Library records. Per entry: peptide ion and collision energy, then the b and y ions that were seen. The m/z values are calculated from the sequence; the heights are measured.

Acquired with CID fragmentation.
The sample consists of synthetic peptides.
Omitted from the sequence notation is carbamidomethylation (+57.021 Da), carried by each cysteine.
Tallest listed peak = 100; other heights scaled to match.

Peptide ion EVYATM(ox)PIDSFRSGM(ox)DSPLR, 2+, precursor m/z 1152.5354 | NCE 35
385.256	3	y(3)
472.288	100	y(4)
564.266	1	b(5)
587.315	1	y(5)
634.806	12	y(11)++
711.302	7	b(6)
791.372	4	y(7)
797.388	8	y(14)++
808.355	5	b(7)
878.404	5	y(8)
916.895	1	b(16)++
921.439	5	b(8)
956.948	1	y(17)++
1008.938	1	b(18)++
1036.466	13	b(9)
1038.480	3	y(18)++
1065.479	2	b(19)++
1123.498	10	b(10)
1268.605	65	y(11)
1270.566	3	b(11)
1383.632	2	y(12)
1426.667	3	b(12)
1513.699	3	b(13)
1717.756	1	b(15)
1832.783	53	b(16)
1919.815	2	b(17)

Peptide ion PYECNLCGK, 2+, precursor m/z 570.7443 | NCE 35
204.134	6	y(2)
261.123	21	b(2)
364.165	16	y(3)
390.166	13	b(3)
477.249	7	y(4)
522.218	10	y(8)++
550.197	6	b(4)
591.292	10	y(5)
664.240	3	b(5)
751.323	41	y(6)
777.324	6	b(6)
880.365	100	y(7)
937.354	6	b(7)
994.376	1	b(8)
1043.428	30	y(8)

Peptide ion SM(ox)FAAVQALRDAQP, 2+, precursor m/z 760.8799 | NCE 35
586.294	2	y(5)
603.800	3	b(11)++
639.319	13	b(12)++
703.348	100	b(13)++
935.466	2	b(9)
1091.567	2	b(10)
1277.631	4	b(12)
1405.689	1	b(13)

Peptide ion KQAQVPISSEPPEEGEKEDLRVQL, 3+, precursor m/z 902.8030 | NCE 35
328.198	1	b(3)
359.229	1	y(3)
372.224	1	y(6)++
383.235	1	b(7)++
456.257	3	b(4)
470.267	7	b(9)++
500.793	2	y(8)++
515.330	3	y(4)
555.325	15	b(5)
565.314	2	y(9)++
583.314	3	b(11)++
593.825	6	y(10)++
628.414	36	y(5)
652.378	3	b(6)
658.346	7	y(11)++
696.362	2	b(13)++
722.868	12	y(12)++
743.441	11	y(6)
760.883	2	b(14)++
765.462	6	b(7)
771.394	20	y(13)++
789.394	5	b(15)++
819.920	87	y(14)++
852.494	3	b(8)
853.915	12	b(16)++
872.484	9	y(7)
884.442	45	y(15)++
927.958	1	y(16)++
939.526	3	b(9)
971.474	5	y(17)++
982.484	3	b(18)++
1000.579	4	y(8)
1028.016	2	y(18)++
1039.997	30	b(19)++
1068.568	31	b(10)
1076.542	100	y(19)++
1096.540	1	b(20)++
1126.076	12	y(20)++
1129.621	2	y(9)
1165.621	2	b(11)
1174.590	2	b(21)++
1186.643	6	y(10)
1190.106	4	y(21)++
1224.124	2	b(22)++
1225.624	22	y(22)++
1262.674	1	b(12)
1289.653	6	y(23)++
1315.685	3	y(11)
1391.717	2	b(13)
1444.728	4	y(12)
1541.781	3	y(13)
1638.833	10	y(14)

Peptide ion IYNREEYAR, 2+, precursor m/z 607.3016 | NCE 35
175.119	11	y(1)
246.156	5	y(2)
269.635	2	y(4)++
274.153	2	b(4)++
277.155	7	b(2)
391.198	4	b(3)
403.196	10	b(6)++
409.219	100	y(3)
412.206	13	y(6)++
469.228	24	y(7)++
484.727	7	b(7)++
520.246	22	b(8)++
538.262	62	y(4)
547.299	34	b(4)
550.760	30	y(8)++
667.305	53	y(5)
676.341	48	b(5)
805.384	86	b(6)
823.406	3	y(6)
937.449	3	y(7)
968.447	29	b(7)
1039.484	70	b(8)
1100.512	1	y(8)

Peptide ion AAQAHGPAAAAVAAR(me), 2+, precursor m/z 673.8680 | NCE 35
271.140	6	b(3)
331.209	3	y(3)
342.177	5	b(4)
357.716	1	y(8)++
406.243	1	y(9)++
430.277	5	y(4)
434.754	2	y(10)++
459.233	2	b(11)++
479.236	26	b(5)
501.314	5	y(5)
503.283	35	y(11)++
508.767	5	b(12)++
536.258	27	b(6)
538.802	11	y(12)++
544.286	3	b(13)++
572.352	10	y(6)
579.804	3	b(14)++
602.831	8	y(13)++
633.310	4	b(7)
638.349	11	y(14)++
643.389	17	y(7)
704.347	4	b(8)
714.426	2	y(8)
775.385	7	b(9)
811.478	52	y(9)
846.422	3	b(10)
868.500	100	y(10)
917.459	3	b(11)
1005.559	27	y(11)
1016.527	4	b(12)
1076.596	5	y(12)
1087.564	3	b(13)
1158.601	7	b(14)

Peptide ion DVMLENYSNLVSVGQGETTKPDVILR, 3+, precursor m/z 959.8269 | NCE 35
346.143	7	b(3)
459.227	6	b(4)
500.355	4	y(4)
521.816	3	y(9)++
586.338	1	y(10)++
588.270	6	b(5)
615.382	6	y(5)
678.878	4	y(12)++
702.313	5	b(6)
707.388	58	y(13)++
712.435	14	y(6)
756.923	14	y(14)++
800.439	92	y(15)++
840.530	3	y(7)
849.973	42	y(16)++
865.376	14	b(7)
906.515	13	y(17)++
941.578	8	y(8)
963.536	2	y(18)++
1007.052	89	y(19)++
1042.625	2	y(9)
1083.523	4	b(20)++
1088.584	45	y(20)++
1145.605	94	y(21)++
1179.535	7	b(10)
1210.127	100	y(22)++
1228.690	2	y(11)
1266.669	44	y(23)++
1278.604	11	b(11)
1332.189	13	y(24)++
1365.635	2	b(12)
1413.770	1	y(13)
1464.704	3	b(13)

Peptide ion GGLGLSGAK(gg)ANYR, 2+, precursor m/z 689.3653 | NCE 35
228.134	1	b(3)
285.156	8	b(4)
338.182	9	y(2)
398.240	12	b(5)
447.233	4	y(7)++
452.225	23	y(3)
463.756	1	b(10)++
485.272	8	b(6)
490.749	12	y(8)++
523.262	46	y(4)
542.293	2	b(7)
547.291	12	y(9)++
575.802	33	y(10)++
613.330	4	b(8)
632.344	37	y(11)++
660.855	6	y(12)++
765.400	36	y(5)
836.437	18	y(6)
855.468	22	b(9)
893.459	74	y(7)
926.505	13	b(10)
980.491	100	y(8)
1040.548	6	b(11)
1093.575	6	y(9)
1150.596	5	y(10)
1203.612	6	b(12)